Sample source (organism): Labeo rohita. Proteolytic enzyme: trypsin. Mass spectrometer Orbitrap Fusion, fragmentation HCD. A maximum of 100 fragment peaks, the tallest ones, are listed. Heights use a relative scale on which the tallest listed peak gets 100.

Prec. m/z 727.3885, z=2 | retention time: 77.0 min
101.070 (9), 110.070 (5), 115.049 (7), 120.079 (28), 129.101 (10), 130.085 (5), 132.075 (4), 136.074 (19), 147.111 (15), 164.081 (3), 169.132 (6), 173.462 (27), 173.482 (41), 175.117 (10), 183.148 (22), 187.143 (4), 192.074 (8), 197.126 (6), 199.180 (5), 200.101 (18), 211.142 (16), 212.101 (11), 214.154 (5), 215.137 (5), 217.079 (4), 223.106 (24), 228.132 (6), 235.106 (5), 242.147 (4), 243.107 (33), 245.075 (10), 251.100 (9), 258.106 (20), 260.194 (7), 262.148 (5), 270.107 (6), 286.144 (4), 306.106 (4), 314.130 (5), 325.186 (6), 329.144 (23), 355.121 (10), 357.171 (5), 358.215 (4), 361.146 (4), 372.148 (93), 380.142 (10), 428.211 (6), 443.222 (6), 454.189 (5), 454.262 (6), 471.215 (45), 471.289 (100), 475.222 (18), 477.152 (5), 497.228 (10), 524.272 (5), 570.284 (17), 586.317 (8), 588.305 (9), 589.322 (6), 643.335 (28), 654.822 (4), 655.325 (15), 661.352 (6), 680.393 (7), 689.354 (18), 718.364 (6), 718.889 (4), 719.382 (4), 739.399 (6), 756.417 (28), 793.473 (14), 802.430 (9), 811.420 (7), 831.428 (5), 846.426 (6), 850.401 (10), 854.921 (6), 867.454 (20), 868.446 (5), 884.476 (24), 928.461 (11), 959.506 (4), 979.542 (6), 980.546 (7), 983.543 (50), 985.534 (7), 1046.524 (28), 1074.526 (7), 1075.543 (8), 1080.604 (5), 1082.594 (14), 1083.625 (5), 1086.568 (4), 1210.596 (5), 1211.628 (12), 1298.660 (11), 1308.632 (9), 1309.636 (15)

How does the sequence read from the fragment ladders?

With m/z 727.3885 and charge 2+, the precursor has a neutral mass of 1452.762 Da.

y series read C-terminus first; origin at water plus a proton (19.018):
y1 147.111: +128.093 = K
y2 260.194: +113.083 = L/I
y4 471.289: +211.095 = a gap that fits N + P (order open)
y5 586.317: +115.028 = D
y6 643.335: +57.018 = G
y7 756.417: +113.082 = L/I
y8 884.476: +128.059 = Q
y9 983.543: +99.067 = V
Step from the last y ion to MH+: 470.23 = an unread stretch

Take a proton (1.007) as the start and read the b series from the N-terminus:
b 115.049: +114.042 = a gap consistent with N, or G + G
b 243.107: +128.058 = Q
b 372.148: +129.041 = E
b 471.215: +99.067 = V
b 570.284: +99.069 = V
b 811.420: +241.136 = a gap that fits L/I + Q (order open)
b 868.446: +57.026 = G

Sequence with mass gaps: [114.042]QEVVQLGD[211.095]LK. I and L are not distinguished.

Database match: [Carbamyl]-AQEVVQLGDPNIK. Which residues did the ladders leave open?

Gap 114.042 -> [Carbamyl]-A (114.043)
Gap 211.095 -> PN (211.096)
Total: 1452.757 Da calculated, 1452.762 Da from the precursor.

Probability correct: 0.90
Peaks accounted for: 101.070 -> immonium Q, 115.049 -> b1, 129.101 -> y1-H2O, 130.085 -> y1-NH3, 147.111 -> y1, 212.101 -> internal PN, 214.154 -> internal QL-CO, 228.132 -> internal VQ, 242.147 -> internal QL, 243.107 -> b2, 258.106 -> internal QE, 260.194 -> y2, 270.107 -> internal GDP, 325.186 -> internal PNI, 355.121 -> b3-NH3, 372.148 -> b3, 443.222 -> a4, 454.189 -> b4-NH3, 454.262 -> y4-NH3, 471.215 -> b4, 471.289 -> y4, 570.284 -> b5, 586.317 -> y5, 643.335 -> y6, 661.352 -> y12-H2O++, 739.399 -> y7-NH3, 756.417 -> y7, 811.420 -> b7, 867.454 -> y8-NH3, 868.446 -> b8, 884.476 -> y8, 983.543 -> y9